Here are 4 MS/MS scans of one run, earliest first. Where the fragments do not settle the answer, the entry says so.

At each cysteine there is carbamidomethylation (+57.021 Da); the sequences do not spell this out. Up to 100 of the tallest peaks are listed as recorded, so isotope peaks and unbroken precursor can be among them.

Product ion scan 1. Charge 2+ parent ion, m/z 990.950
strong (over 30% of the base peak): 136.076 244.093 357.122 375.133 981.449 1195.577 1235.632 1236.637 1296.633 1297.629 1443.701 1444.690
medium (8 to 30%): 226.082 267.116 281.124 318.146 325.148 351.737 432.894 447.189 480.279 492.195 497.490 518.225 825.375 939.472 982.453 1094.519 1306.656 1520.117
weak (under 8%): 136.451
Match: unidentified

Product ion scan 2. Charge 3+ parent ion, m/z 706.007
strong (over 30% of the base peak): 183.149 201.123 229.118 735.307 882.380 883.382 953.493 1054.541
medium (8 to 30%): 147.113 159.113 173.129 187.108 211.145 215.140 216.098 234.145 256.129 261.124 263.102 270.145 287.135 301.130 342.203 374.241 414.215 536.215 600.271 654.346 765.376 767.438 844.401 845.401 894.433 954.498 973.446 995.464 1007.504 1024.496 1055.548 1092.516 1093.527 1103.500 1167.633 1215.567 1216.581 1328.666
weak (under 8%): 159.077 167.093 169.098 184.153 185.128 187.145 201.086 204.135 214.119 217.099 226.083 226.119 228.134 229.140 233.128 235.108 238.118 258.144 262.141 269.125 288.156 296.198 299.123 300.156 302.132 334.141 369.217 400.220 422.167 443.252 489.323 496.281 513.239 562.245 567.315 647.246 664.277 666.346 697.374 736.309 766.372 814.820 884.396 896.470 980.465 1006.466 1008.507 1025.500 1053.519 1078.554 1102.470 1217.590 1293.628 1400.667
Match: YHLFGFTGTPIFAQNCDK
Posterior probability: 99%
Modifications: only the fixed ones | Share of listed intensity explained: 27%
Labelled peaks:
147.113  y1
262.141  y2
422.167  y3
536.215  y4
664.277  y5
735.307  y6
882.380  y7
995.464  y8
1092.516  y9
301.130  b2
414.215  b3
765.376  b6
1024.496  b9
647.246  y5-NH3
238.118  internal GTP-H2O
256.129  internal GTP
369.217  internal GTPI
302.132  b2 isotope
736.309  y6 isotope
766.372  b6 isotope
883.382  y7 isotope
884.396  y7 2nd isotope
1025.500  b9 isotope
1093.527  y9 isotope

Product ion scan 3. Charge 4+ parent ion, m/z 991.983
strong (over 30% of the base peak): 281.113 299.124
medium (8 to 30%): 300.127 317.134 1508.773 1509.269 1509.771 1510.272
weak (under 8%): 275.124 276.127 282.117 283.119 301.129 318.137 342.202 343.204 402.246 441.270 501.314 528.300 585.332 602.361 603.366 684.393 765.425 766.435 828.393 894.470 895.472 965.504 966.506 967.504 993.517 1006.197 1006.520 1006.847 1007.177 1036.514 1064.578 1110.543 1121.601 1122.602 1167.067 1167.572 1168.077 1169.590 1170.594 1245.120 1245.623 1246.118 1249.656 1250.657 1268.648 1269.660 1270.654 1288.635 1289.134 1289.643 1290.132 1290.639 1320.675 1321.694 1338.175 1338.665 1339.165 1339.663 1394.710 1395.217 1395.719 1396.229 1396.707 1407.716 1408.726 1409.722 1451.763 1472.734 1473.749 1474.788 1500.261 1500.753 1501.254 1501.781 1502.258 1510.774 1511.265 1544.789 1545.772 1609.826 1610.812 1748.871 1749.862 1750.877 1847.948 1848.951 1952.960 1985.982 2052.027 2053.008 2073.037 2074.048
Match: no peptide assigned

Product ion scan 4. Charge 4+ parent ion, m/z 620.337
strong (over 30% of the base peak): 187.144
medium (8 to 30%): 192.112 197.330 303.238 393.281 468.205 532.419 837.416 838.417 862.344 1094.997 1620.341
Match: TSLESYRGPGLEKGLEM[Oxidation]LQIIK
Posterior probability: 35%
Labelled peaks:
187.144  y3++
837.416  b7
838.417  b7 isotope

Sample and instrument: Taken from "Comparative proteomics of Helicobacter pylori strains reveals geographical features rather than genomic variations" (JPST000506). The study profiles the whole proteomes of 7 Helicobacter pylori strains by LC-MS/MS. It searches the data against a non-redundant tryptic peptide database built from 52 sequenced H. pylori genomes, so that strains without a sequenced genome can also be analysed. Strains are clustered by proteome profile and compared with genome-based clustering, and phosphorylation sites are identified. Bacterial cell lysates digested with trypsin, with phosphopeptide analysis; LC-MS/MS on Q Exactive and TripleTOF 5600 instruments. Experimental condition: organism: Helicobacter pylori. Digestion of the proteins employed trypsin.